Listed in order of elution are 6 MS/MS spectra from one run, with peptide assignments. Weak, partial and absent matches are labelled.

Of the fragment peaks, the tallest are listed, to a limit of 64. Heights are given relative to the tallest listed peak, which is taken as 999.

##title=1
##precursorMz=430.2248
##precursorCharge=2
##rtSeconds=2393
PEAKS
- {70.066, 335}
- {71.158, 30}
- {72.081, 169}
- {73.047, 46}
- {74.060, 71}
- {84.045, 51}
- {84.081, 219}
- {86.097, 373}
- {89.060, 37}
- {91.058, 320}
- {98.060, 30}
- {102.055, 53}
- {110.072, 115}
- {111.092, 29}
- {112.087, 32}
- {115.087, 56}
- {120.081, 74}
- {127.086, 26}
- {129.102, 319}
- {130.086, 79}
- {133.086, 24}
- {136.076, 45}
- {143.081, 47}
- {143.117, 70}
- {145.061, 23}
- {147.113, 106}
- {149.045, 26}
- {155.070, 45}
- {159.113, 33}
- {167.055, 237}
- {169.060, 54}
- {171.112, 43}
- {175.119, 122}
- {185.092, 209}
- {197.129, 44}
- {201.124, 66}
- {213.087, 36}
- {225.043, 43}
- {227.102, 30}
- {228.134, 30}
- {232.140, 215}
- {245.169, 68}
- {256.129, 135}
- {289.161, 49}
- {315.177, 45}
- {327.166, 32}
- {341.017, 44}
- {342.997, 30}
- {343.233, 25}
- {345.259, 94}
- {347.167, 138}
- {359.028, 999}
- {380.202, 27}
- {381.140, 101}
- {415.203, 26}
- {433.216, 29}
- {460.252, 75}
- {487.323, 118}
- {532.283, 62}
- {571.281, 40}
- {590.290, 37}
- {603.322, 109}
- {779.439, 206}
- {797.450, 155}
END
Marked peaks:
| m/z | ion |
|---|---|
| 175.119 | y1 |
| 232.140 | y2 |
| 289.161 | y3 |
| 433.216 | y5 |
| 571.281 | b7 |
| 415.203 | y5-H2O |
| 70.066 | P immonium |
| 84.081 | K-NH3 immonium |
| 112.087 | R-NH3 immonium |
Interpretation: KPGGSSGGGR
Conf.: 30%

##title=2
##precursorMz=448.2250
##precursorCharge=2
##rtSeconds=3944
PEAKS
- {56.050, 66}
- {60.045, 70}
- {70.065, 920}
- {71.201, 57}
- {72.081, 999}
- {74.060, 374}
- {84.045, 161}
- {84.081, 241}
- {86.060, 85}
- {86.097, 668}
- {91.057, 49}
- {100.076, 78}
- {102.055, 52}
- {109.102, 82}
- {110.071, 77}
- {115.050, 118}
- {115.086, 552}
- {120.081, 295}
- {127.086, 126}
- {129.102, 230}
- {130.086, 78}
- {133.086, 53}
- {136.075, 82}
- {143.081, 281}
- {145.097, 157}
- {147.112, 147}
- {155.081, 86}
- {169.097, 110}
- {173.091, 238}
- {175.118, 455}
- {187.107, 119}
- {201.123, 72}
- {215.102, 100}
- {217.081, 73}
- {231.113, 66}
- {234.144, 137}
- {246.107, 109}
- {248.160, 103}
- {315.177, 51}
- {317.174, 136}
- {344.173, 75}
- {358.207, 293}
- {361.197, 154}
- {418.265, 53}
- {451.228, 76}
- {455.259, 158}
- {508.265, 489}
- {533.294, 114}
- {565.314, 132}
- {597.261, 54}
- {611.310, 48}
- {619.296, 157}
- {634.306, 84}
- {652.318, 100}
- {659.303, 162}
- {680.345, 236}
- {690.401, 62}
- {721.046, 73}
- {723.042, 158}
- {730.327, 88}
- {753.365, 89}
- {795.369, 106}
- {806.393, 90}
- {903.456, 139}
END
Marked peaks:
| m/z | ion |
|---|---|
| 175.118 | y1 |
| 361.197 | y2 |
| 508.265 | y3 |
| 652.318 | y5 |
| 344.173 | y2-NH3 |
| 634.306 | y5-H2O |
| 60.045 | S immonium |
| 84.081 | K-NH3 immonium |
| 120.081 | F immonium |
Interpretation: KDSGFWR
Conf.: 55%

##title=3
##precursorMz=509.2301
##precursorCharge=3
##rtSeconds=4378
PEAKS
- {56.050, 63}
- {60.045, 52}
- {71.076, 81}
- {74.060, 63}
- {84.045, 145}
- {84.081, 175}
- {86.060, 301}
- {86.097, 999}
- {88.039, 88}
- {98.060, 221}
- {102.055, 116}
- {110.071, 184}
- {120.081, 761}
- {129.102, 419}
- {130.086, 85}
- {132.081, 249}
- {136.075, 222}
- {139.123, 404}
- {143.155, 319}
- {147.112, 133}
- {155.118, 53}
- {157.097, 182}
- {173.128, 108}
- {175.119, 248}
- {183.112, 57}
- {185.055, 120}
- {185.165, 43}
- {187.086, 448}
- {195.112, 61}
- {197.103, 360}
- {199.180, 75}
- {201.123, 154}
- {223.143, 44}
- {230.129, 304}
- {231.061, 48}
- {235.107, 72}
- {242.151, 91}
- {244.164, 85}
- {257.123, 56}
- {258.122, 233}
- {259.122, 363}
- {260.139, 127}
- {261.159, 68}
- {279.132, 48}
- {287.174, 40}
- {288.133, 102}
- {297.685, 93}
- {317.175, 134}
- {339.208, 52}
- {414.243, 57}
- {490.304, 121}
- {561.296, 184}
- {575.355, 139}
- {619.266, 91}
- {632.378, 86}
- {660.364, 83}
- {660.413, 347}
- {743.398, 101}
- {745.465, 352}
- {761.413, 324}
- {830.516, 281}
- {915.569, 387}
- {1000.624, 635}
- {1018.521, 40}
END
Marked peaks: -
Interpretation: unidentified

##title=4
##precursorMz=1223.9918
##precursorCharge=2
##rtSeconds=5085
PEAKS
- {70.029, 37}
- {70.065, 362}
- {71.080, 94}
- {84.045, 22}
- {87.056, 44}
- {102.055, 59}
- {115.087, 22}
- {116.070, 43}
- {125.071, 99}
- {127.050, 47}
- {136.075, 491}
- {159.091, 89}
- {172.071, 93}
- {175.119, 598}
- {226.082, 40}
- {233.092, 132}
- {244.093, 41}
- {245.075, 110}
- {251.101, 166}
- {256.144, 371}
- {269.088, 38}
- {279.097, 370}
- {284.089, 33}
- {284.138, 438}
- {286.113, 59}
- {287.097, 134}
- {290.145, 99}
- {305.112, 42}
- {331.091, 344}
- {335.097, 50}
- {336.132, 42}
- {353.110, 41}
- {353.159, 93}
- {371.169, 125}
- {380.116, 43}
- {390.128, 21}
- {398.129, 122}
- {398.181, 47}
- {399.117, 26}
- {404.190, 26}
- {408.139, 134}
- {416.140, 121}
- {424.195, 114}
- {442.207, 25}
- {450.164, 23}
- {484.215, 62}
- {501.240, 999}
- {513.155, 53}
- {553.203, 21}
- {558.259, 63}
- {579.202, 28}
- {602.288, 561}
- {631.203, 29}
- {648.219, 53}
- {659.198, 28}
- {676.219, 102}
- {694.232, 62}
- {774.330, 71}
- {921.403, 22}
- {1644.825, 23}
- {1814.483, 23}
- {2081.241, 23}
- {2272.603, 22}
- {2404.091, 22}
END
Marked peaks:
| m/z | ion |
|---|---|
| 175.119 | y1 |
| 290.145 | y2 |
| 404.190 | y3 |
| 501.240 | y4 |
| 602.288 | y5 |
| 774.330 | y7 |
| 921.403 | y8 |
| 279.097 | b2 |
| 408.139 | b3 |
| 579.202 | b5 |
| 484.215 | y4-NH3 |
| 390.128 | b3-H2O |
| 676.219 | b6-NH3 |
| 251.101 | a2 |
| 172.071 | int. NG |
| 226.082 | int. EN-H2O |
| 244.093 | int. EN |
| 245.075 | int. DE |
| 256.144 | int. PW-CO |
| 284.138 | int. PW |
| 286.113 | int. NGN |
| 353.159 | int. PWS-H2O |
| 371.169 | int. PWS |
| 398.181 | int. NPW |
| 416.140 | int. DENG |
| 442.207 | int. PWSA |
| 70.065 | P immonium |
| 84.045 | E-H2O immonium |
| 87.056 | N immonium |
| 102.055 | E immonium |
| 136.075 | Y immonium |
| 159.091 | W immonium |
Interpretation: YDENGNPWSAYGGDFGDTPNDR
Conf.: 90%
Error: -1.8 ppm
Organism: Escherichia coli

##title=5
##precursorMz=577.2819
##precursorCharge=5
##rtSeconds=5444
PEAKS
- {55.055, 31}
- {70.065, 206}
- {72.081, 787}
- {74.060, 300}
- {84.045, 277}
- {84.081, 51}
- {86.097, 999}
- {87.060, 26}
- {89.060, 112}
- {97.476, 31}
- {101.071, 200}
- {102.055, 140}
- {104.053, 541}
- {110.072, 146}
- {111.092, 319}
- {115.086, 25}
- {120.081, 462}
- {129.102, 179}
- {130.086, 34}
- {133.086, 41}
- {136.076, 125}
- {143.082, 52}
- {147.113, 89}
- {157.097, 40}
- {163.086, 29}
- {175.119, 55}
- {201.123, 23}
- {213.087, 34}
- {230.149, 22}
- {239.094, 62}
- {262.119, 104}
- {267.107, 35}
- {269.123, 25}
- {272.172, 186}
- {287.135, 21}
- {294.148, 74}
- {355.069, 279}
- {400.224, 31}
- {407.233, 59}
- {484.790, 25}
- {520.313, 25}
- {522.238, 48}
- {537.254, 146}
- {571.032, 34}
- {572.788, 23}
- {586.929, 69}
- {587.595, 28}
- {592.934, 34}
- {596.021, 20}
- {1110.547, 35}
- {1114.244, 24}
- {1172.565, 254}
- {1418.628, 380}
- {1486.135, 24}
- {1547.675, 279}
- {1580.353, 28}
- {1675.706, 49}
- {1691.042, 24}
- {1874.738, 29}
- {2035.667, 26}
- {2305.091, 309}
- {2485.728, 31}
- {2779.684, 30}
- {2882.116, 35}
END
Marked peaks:
| m/z | ion |
|---|---|
| 147.113 | y1 |
| 74.060 | y1++ |
| 294.148 | y2 |
| 407.233 | y3 |
| 520.313 | y4 |
| 267.107 | b2 |
| 537.254 | b9++ |
| 1172.565 | b10 |
| 1418.628 | b12 |
| 1547.675 | b13 |
| 1675.706 | b14 |
| 592.934 | b15+++ |
| 129.102 | y1-H2O |
| 130.086 | y1-NH3 |
| 230.149 | y2-CH4SO |
| 70.065 | P immonium |
| 72.081 | V immonium |
| 84.045 | E-H2O immonium |
| 84.081 | K-NH3 immonium |
| 86.097 | L/I immonium |
| 101.071 | Q immonium |
| 102.055 | E immonium |
| 104.053 | M immonium |
| 110.072 | H immonium |
Interpretation: HEHHPLHGQVMDEQTMVQDILLM[+15.9949]K
Conf.: 90%
Error: +2.0 ppm
Organism: Escherichia coli

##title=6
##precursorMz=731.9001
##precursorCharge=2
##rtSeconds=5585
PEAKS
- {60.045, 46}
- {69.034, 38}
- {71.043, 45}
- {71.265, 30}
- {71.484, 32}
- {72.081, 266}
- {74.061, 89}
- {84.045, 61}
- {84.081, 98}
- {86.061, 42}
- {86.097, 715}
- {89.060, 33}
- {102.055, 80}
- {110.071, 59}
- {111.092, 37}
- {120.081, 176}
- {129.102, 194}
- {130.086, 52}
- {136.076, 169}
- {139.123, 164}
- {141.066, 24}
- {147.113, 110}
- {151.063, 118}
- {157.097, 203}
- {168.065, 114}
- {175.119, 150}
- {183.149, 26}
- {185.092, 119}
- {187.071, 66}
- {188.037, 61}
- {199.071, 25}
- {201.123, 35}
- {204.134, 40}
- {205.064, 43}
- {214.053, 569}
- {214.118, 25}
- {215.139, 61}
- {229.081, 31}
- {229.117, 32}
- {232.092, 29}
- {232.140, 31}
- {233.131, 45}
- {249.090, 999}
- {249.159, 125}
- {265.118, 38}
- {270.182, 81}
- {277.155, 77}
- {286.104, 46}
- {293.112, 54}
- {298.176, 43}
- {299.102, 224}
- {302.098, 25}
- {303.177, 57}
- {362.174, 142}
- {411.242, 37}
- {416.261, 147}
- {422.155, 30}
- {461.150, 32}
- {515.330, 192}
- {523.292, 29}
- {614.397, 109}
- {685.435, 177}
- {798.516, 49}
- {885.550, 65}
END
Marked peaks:
| m/z | ion |
|---|---|
| 175.119 | y1 |
| 303.177 | y2 |
| 416.261 | y3 |
| 515.330 | y4 |
| 614.397 | y5 |
| 685.435 | y6 |
| 798.516 | y7 |
| 885.550 | y8 |
| 249.090 | b2 |
| 362.174 | b3 |
| 185.092 | b2-CH4SO |
| 298.176 | b3-CH4SO |
| 74.061 | a1 |
| 201.123 | int. SL |
| 215.139 | int. IT |
| 270.182 | int. AVV |
| 60.045 | S immonium |
| 72.081 | V immonium |
| 84.045 | Q-NH3 immonium |
| 86.097 | L/I immonium |
Interpretation: TM[+15.9949]ITDSLAVVLQR
Conf.: 99%
Error: -0.3 ppm
Organism: Escherichia coli

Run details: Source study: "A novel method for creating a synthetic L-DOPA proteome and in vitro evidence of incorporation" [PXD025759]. This one is from Homo sapiens. Recorded for this sample: strain: SH-SY5Y; material: cell lysate tryptic digest (pooled, untreated cells); treatment: tyrosinase conversion; dose: tyrosinase:peptide 2:1. Protein cleavage by trypsin. Mass spectrometer used: Q Exactive.